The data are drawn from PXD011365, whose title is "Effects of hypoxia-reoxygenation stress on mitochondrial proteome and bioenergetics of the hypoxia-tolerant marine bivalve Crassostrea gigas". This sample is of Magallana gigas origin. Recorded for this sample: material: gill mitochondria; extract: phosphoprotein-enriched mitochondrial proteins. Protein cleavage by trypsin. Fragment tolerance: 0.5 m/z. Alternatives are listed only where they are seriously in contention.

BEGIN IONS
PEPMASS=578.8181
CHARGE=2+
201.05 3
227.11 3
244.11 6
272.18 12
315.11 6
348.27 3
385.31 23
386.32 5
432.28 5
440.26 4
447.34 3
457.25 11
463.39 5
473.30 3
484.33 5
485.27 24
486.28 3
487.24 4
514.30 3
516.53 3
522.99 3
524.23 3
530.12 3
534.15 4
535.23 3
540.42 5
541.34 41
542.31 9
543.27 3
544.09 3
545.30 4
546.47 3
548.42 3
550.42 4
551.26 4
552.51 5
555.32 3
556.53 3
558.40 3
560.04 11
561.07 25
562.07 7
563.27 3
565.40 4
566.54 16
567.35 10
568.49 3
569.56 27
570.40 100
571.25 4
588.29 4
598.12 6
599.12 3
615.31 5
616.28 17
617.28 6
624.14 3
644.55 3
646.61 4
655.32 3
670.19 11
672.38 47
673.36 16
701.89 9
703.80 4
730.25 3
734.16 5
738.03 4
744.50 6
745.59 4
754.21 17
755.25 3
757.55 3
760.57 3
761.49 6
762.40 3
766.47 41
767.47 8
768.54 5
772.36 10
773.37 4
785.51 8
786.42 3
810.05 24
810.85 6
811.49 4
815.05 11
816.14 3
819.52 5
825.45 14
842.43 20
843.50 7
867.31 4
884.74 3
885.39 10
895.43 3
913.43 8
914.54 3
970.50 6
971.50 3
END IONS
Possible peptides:
- WGAGLMGVLPR	confident, 99%
PTMs: none
Molecular formula: C53H85N15O12S
Calculated monoisotopic mass: 1155.6223 Da
Precursor mass error: -0.6 ppm
Explained intensity: 36%
Bonds covered: 9 of 10
Organism: Magallana gigas
Neutral mass: 1155.622 Da
Assigned peaks:
- b2, 244.11
- y2, 272.18
- b3, 315.11
- y3, 385.31
- y3 isotope, 386.32
- y9++ or a5, 457.25
- y4, 484.33
- b5, 485.27
- b5 isotope, 486.28
- y5, 541.34
- y5 isotope, 542.31
- b6, 616.28
- b6 isotope, 617.28
- y6, 672.38
- b8, 772.36
- b8 isotope, 773.37
- y7, 785.51
- y7 isotope, 786.42
- y8-NH3, 825.45
- y8, 842.43
- y8 isotope, 843.50
- b9, 885.39
- y9, 913.43
- y9 isotope, 914.54
- y10, 970.50
- y10 isotope, 971.50